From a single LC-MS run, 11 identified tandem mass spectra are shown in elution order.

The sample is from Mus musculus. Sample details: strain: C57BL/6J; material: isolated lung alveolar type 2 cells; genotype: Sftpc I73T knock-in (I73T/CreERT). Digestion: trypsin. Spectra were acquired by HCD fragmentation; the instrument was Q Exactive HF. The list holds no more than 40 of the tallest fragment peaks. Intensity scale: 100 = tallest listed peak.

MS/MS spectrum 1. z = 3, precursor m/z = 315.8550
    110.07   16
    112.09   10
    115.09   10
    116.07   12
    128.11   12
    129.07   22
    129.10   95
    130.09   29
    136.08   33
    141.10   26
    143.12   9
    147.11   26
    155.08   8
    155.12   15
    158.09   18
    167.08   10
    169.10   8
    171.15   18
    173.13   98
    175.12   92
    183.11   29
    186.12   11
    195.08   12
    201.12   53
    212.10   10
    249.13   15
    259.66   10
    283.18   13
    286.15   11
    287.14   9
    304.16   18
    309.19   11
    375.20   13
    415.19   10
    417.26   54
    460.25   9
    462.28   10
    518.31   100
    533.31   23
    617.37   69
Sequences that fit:
- GATVVTGGKR - confident, 99%
Cleavages seen: 5 of 9
Precursor neutral mass: 944.543 Da
Assignments:
112.09	imm. R-NH3
129.07	b2
158.09	y1-NH3
175.12	y1
212.10	b3-H2O
259.66	y5^2
309.19	y6^2
417.26	y4
518.31	y5
617.37	y6

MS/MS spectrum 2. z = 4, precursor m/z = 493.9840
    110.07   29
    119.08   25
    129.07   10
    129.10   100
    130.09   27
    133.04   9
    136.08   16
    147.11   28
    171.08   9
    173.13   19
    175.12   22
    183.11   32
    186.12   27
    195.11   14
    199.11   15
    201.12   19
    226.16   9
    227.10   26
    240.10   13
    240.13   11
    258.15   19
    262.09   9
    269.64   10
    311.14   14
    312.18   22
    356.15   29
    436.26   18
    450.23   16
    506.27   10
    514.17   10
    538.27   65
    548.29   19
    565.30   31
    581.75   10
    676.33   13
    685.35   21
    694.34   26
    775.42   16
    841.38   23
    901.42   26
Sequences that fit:
- EVKPEEVTC[Carbamidomethyl]SEHC[Carbamidomethyl]LQK - fairly confident, 90%
Cleavages seen: 5 of 15
Precursor neutral mass: 1971.907 Da
Assignments:
110.07	imm. H
129.10	y1-H2O
130.09	y1-NH3
133.04	imm. C(cam)
147.11	y1
201.12	a2
258.15	y2-NH3
356.15	internal-PEE
436.26	b4-H2O
514.17	internal-C[Carbamidomethyl]SEH
548.29	y4
565.30	b5-H2O
581.75	y9^2
685.35	y5
694.34	b6-H2O
901.42	y7

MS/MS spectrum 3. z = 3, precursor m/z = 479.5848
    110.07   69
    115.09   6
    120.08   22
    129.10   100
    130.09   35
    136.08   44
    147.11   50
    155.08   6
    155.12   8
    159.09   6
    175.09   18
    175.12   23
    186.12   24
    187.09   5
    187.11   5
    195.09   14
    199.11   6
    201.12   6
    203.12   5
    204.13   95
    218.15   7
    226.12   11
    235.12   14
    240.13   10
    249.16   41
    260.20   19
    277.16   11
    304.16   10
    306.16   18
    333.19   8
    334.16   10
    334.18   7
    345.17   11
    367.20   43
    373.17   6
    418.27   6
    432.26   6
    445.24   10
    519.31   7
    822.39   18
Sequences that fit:
- HPQAEEIEKDIK - fairly confident, 90%
Cleavages seen: 3 of 11
Precursor neutral mass: 1435.733 Da
Assignments:
110.07	imm. H
129.10	y1-H2O
130.09	y1-NH3
147.11	y1
235.12	b2
260.20	y2
345.17	b3-H2O
373.17	internal-EKD

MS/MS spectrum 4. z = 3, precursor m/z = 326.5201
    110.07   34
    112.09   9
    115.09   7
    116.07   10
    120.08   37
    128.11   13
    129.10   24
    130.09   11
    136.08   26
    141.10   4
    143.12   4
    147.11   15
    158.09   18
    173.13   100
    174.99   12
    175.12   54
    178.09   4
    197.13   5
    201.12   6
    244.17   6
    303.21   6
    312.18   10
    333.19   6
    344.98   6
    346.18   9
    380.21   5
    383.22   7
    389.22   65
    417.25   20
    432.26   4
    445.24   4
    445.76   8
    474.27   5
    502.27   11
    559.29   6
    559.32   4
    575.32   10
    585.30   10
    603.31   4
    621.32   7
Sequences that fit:
- FGIEKEVR - fairly confident, 85%
Cleavages seen: 2 of 7
Precursor neutral mass: 976.538 Da
Assignments:
112.09	imm. R-NH3
120.08	imm. F
158.09	y1-NH3
175.12	y1
575.32	b5

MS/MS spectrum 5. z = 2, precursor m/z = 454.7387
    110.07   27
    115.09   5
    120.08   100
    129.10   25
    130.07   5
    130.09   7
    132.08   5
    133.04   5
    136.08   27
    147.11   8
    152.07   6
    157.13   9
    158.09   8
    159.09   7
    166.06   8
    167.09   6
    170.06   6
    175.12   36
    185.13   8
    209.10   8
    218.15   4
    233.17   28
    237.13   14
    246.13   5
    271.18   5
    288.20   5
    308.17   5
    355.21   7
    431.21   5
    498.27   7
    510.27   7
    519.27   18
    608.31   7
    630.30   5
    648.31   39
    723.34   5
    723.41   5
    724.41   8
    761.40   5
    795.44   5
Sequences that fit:
- FIEAC[Carbamidomethyl]LR - confident, 99%
Cleavages seen: 5 of 6
Precursor neutral mass: 907.463 Da
Assignments:
120.08	imm. F
133.04	imm. C(cam)
158.09	y1-NH3
175.12	y1
233.17	a2
271.18	y2-NH3
288.20	y2
431.21	y3-NH3
519.27	y4
630.30	y5-H2O
648.31	y5
761.40	y6

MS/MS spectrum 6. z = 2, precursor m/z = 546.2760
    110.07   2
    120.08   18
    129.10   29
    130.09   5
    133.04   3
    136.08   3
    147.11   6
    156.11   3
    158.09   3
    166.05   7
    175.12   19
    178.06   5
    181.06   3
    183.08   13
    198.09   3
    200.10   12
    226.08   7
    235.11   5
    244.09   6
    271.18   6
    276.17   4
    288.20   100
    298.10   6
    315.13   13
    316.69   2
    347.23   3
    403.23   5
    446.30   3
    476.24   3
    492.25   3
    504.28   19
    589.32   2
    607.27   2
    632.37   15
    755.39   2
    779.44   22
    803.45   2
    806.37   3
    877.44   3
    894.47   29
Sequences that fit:
- C[Carbamidomethyl]QELDVSLK - fairly confident, 90%
Cleavages seen: 4 of 8
Precursor neutral mass: 1090.537 Da
Assignments:
129.10	y1-H2O
130.09	y1-NH3
133.04	a1
147.11	y1
347.23	y3
446.30	y4
803.45	y7

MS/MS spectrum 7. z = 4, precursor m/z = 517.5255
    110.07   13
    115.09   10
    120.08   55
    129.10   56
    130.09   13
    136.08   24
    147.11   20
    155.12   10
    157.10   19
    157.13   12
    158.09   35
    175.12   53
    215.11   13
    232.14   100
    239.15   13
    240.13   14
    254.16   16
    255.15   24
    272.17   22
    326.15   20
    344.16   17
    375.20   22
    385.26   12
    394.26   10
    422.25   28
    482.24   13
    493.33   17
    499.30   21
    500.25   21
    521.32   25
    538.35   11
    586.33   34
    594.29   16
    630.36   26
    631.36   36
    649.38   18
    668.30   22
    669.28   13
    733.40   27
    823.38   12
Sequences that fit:
- QKENADPRPAVQFSNLPR - fairly confident, 90%
Cleavages seen: 7 of 17
Precursor neutral mass: 2066.073 Da
Assignments:
120.08	b2-H2O^2
158.09	y1-NH3
175.12	y1
239.15	b2-H2O
240.13	b2-NH3
254.16	y2-H2O
255.15	y2-NH3
272.17	y2
375.20	internal-VQF
385.26	y3
422.25	internal-PRPA
482.24	b4-H2O
499.30	y4
500.25	b4
521.32	internal-PRPAV
586.33	y5
649.38	internal-PRPAVQ
668.30	b6-H2O
669.28	b6-NH3
733.40	y6

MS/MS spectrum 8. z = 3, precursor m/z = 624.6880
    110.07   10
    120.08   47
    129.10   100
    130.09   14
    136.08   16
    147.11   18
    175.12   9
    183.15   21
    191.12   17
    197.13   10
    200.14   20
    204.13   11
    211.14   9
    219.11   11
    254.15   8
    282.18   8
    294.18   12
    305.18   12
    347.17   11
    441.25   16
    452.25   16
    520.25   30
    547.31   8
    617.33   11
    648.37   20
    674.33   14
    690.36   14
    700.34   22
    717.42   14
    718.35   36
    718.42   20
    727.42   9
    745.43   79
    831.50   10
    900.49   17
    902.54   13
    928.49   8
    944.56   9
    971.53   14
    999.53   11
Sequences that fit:
- DRTFPTPIAKPPVFTGK - confident, 99%
Cleavages seen: 10 of 16
Precursor neutral mass: 1871.042 Da
Assignments:
120.08	imm. F
129.10	y1-H2O
130.09	y1-NH3
147.11	y1
183.15	internal-PI-CO
197.13	internal-PV
200.14	internal-AK
204.13	y2
211.14	internal-PI
282.18	internal-PIA
294.18	internal-PPV
305.18	y3
441.25	internal-PPVF
452.25	y4
520.25	b4
648.37	y6
690.36	a6
700.34	b6-H2O
718.35	b6
727.42	y7-H2O
745.43	y7
900.49	a8
928.49	b8
944.56	y9
971.53	a9
999.53	b9

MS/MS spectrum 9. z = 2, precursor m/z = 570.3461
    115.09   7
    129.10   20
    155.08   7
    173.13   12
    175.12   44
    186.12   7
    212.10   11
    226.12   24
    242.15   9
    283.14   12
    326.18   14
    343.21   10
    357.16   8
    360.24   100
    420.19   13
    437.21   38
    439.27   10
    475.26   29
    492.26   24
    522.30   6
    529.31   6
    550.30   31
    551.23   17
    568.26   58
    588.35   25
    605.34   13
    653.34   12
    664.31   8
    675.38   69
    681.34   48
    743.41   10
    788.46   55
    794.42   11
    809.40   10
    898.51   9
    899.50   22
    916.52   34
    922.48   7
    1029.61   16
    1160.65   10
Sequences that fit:
- LGLLVDTVGPR - fairly confident, 90%
Cleavages seen: 3 of 10
Precursor neutral mass: 1138.678 Da
Assignments:
175.12	y1
529.31	y5
743.41	y7

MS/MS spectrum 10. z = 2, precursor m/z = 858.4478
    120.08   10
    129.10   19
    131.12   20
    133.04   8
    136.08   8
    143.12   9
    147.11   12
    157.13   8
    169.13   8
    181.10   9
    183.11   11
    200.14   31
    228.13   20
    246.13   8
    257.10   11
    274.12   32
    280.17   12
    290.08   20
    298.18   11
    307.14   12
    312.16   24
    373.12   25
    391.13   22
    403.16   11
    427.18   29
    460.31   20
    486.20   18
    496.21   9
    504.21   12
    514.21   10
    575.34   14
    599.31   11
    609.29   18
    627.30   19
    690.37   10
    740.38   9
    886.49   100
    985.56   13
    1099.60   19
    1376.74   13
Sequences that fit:
- IC[Carbamidomethyl]ETLNVPVDDSLIK - confident, 99%
Cleavages seen: 10 of 14
Precursor neutral mass: 1714.881 Da
Assignments:
129.10	y1-H2O
133.04	imm. C(cam)
147.11	y1
246.13	a2
274.12	b2
312.16	internal-PVD
373.12	internal-C[Carbamidomethyl]ET-H2O
391.13	internal-C[Carbamidomethyl]ET
403.16	b3
427.18	internal-PVDD
460.31	y4
486.20	b4-H2O
504.21	b4
514.21	internal-PVDDS
575.34	y5
627.30	internal-PVDDSL
690.37	y6
886.49	y8
985.56	y9
1099.60	y10

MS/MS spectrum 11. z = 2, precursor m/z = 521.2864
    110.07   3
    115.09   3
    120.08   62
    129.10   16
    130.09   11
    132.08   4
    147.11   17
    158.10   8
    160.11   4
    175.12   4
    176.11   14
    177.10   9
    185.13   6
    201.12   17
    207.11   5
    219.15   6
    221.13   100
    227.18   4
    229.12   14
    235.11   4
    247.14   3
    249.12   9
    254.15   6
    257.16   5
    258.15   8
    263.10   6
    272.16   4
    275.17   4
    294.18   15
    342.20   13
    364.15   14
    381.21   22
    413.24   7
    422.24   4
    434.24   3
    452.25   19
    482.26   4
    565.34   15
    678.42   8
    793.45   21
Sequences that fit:
- TFDILASFK - confident, 99%
Cleavages seen: 7 of 8
Precursor neutral mass: 1040.558 Da
Assignments:
120.08	imm. F
129.10	y1-H2O
130.09	y1-NH3
147.11	y1
185.13	internal-LA
201.12	internal-DI-CO
207.11	internal-SF-CO
221.13	a2
227.18	internal-IL
229.12	internal-DI
235.11	internal-SF
249.12	b2
254.15	internal-LAS-H2O
263.10	internal-FD
272.16	internal-LAS
294.18	y2
342.20	internal-DIL
364.15	b3
381.21	y3
413.24	internal-DILA
434.24	y4-H2O
452.25	y4
565.34	y5
678.42	y6
793.45	y7